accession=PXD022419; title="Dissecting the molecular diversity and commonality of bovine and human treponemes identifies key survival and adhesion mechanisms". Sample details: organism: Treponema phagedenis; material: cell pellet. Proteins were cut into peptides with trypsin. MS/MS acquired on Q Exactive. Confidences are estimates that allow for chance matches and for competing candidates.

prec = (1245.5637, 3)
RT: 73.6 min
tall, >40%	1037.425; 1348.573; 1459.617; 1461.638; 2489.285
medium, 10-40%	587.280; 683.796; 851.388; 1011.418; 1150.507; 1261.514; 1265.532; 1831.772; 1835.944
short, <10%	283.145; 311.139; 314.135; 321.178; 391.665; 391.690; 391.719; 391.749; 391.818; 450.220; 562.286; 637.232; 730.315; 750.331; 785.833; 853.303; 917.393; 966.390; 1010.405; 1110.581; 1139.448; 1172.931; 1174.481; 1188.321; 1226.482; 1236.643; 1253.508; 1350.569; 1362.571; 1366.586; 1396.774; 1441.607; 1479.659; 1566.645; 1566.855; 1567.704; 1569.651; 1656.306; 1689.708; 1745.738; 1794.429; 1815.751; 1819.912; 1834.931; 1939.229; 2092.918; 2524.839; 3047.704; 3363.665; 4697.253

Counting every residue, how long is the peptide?
The peptide is 32 residues long.

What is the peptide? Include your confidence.
LPSEYC(cam)TDAIDTLYFLSGTQPTSYC(cam)TYHESSK, fairly confident, 95%

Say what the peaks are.
283.145: int(YF-CO), 311.139: int(YF), 314.135: int(PSE), 321.178: y(3)+, 450.220: y(4)+, 587.280: y(5)+, 637.232: int(PSEYC(cam)), 730.315: y(12)++, 750.331: y(6)+, 785.833: y(13)-NH3++, 851.388: y(7)+, 966.390: b(8)+, 1011.418: y(8)+, 1037.425: b(9)+, 1150.507: b(10)+, 1174.481: y(9)+, 1261.514: y(10)+, 1265.532: b(11)+, 1348.573: b(12)-H2O+, 1362.571: y(11)+, 1366.586: b(12)+, 1441.607: y(12)-H2O+, 1459.617: y(12)+, 1461.638: b(13)-H2O+, 1479.659: b(13)+, 1569.651: y(13)-H2O+, 1745.738: y(15)+, 1815.751: y(16)-NH3+, 2092.918: y(18)+

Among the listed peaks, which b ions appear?
b8, b9, b10, b11, b12 and b13.